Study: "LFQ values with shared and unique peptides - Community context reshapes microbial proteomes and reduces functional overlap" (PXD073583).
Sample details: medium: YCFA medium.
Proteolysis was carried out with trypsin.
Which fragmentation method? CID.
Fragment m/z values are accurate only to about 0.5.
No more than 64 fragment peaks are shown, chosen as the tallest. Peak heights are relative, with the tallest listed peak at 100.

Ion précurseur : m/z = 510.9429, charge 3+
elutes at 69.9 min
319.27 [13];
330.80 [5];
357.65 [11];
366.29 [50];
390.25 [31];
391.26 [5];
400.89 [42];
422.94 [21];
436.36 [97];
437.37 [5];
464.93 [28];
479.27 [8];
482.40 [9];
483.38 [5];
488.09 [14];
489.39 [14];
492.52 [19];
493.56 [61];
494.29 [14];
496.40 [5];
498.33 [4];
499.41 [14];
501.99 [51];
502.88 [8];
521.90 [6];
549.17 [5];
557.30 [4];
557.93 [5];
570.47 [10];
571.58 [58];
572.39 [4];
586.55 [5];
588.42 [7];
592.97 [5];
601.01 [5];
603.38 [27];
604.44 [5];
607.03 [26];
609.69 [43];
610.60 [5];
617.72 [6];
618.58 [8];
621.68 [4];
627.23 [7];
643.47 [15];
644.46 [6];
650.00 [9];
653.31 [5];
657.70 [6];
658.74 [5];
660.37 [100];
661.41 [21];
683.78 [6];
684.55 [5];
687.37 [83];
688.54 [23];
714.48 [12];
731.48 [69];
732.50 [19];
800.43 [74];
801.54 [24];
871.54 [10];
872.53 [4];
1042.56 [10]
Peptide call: FPDLDVIAGNVATAK [99%]
Mods: none | Chemical formula: C69H111N17O22 | Error: -1.4 ppm | Intensity explained: 68% | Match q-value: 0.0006 | Protein: Inosine-5'-monophosphate dehydrogenase (guaB, A0A1M6F4A8) | Residues: 266-280 | Species: Butyrivibrio fibrisolvens | Measured neutral mass: 1529.807 Da | Order not fixed by the main ion series: F1-D3, L4-D5, T13-K15
Fragment annotation: 319.27 y3+ | 330.80 y7++ | 366.29 y8++ | 390.25 y4+ | 391.26 y4+ 13C | 400.89 b7++ | 422.94 y9++ | 436.36 b8++ | 464.93 b9++ | 489.39 y5+ | 571.58 b11++ | 586.55 y12++ | 588.42 b5+ | 603.38 y6+ | 604.44 y6+ 13C | 607.03 b12++ | 660.37 y7+ | 661.41 y7+ 13C | 687.37 b6+ | 688.54 b6+ 13C | 731.48 y8+ | 732.50 y8+ 13C | 800.43 b7+ | 801.54 b7+ 13C | 871.54 b8+ | 872.53 b8+ 13C | 1042.56 b10+